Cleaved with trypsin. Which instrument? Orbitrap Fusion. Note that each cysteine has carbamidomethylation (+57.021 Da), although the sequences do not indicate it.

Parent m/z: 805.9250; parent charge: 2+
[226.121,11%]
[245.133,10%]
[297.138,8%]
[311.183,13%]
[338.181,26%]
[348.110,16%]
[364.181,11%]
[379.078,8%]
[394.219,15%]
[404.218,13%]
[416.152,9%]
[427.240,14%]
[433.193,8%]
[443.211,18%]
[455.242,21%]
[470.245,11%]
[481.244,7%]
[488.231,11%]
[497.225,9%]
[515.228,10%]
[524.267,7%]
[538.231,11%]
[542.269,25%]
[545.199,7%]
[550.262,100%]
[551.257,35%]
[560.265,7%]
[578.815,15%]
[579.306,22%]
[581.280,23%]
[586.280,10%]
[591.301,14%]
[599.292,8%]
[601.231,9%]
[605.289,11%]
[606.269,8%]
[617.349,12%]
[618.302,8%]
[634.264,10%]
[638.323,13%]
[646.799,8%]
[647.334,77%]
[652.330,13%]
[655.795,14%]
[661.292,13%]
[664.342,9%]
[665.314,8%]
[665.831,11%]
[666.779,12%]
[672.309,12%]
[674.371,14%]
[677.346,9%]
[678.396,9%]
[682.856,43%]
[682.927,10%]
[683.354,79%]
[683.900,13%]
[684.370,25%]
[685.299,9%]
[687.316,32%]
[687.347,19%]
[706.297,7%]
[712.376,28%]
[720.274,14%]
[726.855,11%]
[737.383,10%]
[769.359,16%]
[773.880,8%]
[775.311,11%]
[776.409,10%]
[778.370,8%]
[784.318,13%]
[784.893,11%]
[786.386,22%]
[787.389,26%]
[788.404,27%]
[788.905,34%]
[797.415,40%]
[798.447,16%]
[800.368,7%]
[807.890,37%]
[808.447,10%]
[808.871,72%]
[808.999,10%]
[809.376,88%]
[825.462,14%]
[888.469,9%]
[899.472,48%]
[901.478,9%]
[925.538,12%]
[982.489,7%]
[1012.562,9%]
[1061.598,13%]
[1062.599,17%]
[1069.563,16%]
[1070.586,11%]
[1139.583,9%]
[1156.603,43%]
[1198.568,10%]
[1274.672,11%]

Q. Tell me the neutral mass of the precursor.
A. It is 1609.835 Da, since (m/z − 1.00728) × 2 gives that value.

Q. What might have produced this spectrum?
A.
#1 FVAHSGLIVHPDYR (99%)

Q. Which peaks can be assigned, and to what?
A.
y2 338.181
b4 455.242
b5-H2O 524.267
b5 542.269
y4 550.262
y10²⁺ 578.815
b6-H2O 581.280
b6 599.292
y11-H2O²⁺ 638.323
y11²⁺ 647.334
y12²⁺ 682.856
y5 687.316
b7 712.376
y6-NH3 769.359
y6 786.386
p-NH3²⁺ 797.415
b8 825.462
y7 899.472
y8 1012.562
b10 1061.598
y9 1069.563
y10-NH3 1139.583
y10 1156.603

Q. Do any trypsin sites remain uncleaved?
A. No.